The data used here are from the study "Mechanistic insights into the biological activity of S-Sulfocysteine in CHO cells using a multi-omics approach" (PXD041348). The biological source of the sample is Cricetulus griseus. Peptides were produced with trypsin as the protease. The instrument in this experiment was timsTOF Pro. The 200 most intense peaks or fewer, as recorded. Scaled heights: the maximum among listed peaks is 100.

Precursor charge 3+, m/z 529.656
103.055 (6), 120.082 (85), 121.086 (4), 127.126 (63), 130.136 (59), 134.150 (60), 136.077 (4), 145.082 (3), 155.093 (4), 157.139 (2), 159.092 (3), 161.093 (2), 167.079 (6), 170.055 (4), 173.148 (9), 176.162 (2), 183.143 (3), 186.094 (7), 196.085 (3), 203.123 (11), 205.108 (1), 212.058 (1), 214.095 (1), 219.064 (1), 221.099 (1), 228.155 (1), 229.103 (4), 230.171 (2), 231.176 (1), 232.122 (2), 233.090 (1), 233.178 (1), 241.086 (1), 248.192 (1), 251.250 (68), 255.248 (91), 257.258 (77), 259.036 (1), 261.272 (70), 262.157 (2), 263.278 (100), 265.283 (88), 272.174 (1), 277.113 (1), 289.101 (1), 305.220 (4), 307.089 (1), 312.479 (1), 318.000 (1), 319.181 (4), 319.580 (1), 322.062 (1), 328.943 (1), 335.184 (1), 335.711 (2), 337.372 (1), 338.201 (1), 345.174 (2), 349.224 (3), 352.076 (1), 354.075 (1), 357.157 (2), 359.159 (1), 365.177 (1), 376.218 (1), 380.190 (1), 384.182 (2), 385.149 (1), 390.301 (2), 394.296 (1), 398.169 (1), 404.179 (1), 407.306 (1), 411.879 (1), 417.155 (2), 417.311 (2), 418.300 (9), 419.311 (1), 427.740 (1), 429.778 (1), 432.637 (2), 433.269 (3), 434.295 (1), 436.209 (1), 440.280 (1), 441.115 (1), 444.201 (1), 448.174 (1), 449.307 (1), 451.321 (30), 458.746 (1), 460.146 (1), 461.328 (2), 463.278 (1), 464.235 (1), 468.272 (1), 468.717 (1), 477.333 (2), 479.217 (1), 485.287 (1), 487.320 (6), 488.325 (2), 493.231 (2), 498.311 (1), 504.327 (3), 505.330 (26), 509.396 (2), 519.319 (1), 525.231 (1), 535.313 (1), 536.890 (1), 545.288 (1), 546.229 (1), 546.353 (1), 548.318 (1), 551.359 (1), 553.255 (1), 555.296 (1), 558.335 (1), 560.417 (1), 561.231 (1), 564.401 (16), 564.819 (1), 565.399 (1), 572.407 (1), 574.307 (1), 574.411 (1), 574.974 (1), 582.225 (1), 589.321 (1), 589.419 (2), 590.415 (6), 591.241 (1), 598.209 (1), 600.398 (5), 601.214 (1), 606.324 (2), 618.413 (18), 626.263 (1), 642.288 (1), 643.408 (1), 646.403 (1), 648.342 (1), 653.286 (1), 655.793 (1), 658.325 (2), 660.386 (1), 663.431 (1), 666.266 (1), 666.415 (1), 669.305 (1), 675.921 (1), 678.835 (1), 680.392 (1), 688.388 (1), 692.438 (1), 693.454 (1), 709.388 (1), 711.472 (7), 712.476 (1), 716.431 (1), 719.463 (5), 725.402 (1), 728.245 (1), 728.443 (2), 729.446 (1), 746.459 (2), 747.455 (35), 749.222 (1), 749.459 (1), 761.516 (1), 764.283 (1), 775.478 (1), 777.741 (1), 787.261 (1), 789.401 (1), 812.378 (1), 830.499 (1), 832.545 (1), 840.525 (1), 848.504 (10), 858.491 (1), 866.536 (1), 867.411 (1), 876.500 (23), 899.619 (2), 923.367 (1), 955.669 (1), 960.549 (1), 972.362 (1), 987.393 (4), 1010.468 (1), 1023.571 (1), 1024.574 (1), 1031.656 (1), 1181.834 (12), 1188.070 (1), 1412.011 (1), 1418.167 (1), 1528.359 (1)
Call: [+304.2071]-LSLEEFIK[+304.2071]
Chance of being right: 99%
Mods: a TMTpro tag on the N-terminus and a TMTpro tag on K8
From protein: Hippocalcin-like protein 1 (Hpcal1, G3I2K6)
Location: 164-171
Neutral mass: 1585.946 Da
Order not fixed by the main ion series: none
What each peak is: 120.08 imm. F; 121.09 imm. F isotope; 127.13 reporter; 130.14 reporter; 134.15 reporter; 390.30 a1+; 418.30 b1+; 434.30 y1-NH3+; 451.32 y1+; 477.33 a2+; 485.29 y5++; 487.32 b2-H2O+; 488.33 b2-H2O+ isotope; 505.33 b2+; 564.40 y2+; 565.40 y2+ isotope; 590.42 a3+; 600.40 b3-H2O+; 618.41 b3+; 711.47 y3+; 712.48 y3+ isotope; 719.46 a4+; 747.46 b4+; 840.53 y4+; 848.50 a5+; 858.49 b5-H2O+; 876.50 b5+; 1023.57 b6+; 1024.57 b6+ isotope